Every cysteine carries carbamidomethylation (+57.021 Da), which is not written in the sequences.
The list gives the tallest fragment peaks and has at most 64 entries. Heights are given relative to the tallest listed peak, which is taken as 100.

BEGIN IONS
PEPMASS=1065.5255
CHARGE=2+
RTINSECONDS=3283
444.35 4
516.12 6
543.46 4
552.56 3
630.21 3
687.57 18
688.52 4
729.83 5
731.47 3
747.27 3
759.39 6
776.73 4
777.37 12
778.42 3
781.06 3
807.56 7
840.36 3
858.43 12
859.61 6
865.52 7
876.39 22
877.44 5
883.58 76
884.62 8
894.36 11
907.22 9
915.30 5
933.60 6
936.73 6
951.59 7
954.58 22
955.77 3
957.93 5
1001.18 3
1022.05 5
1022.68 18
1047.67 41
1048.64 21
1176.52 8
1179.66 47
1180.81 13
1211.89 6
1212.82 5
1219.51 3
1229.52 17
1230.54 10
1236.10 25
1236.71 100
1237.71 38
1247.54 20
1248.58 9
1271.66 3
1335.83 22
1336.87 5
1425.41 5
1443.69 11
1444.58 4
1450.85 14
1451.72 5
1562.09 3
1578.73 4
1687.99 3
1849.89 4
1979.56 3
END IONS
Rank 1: ESTSFQDVGPQAPVGSVYQK(+6.02) (0.99)
Formula: C87[13C]6H142N24O33
Monoisotopic mass: 2129.0372 Da
Mass error: -0.4 ppm
Share of listed intensity explained: 69%
Peak labels:
- 444.35: y3
- 543.46: y4
- 687.57: y6
- 688.52: y6 13C
- 777.37: b7-H2O
- 781.06: y15-H2O++
- 865.52: y8-H2O
- 876.39: b8-H2O
- 883.58: y8
- 884.62: y8 13C
- 894.36: b8
- 907.22: y17++
- 951.59: b9
- 954.58: y9
- 955.77: y9 13C
- 1001.18: y19++
- 1176.52: b11
- 1179.66: y11
- 1180.81: y11 13C
- 1229.52: b12-H2O
- 1236.71: y12
- 1237.71: y12 13C
- 1247.54: b12
- 1248.58: b12 13C
- 1335.83: y13
- 1336.87: y13 13C
- 1443.69: b14
- 1444.58: b14 13C
- 1450.85: y14
- 1451.72: y14 13C
- 1578.73: y15
- 1849.89: b18

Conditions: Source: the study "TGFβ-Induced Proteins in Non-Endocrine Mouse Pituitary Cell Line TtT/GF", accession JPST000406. The sample under study is from Mus musculus. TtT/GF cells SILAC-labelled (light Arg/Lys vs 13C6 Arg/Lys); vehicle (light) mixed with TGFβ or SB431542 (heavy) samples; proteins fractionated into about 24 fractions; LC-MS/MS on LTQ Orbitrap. Sample conditions: strain: TtT/GF; material: cultured cells; silac mix: vehicle (light) and SB431542 TGFβ receptor I inhibitor (heavy); fraction: fraction 3. The digesting enzyme was trypsin. What were the spectra measured on? LTQ Orbitrap. Fragments were measured at unit resolution, so match them within 0.5 m/z.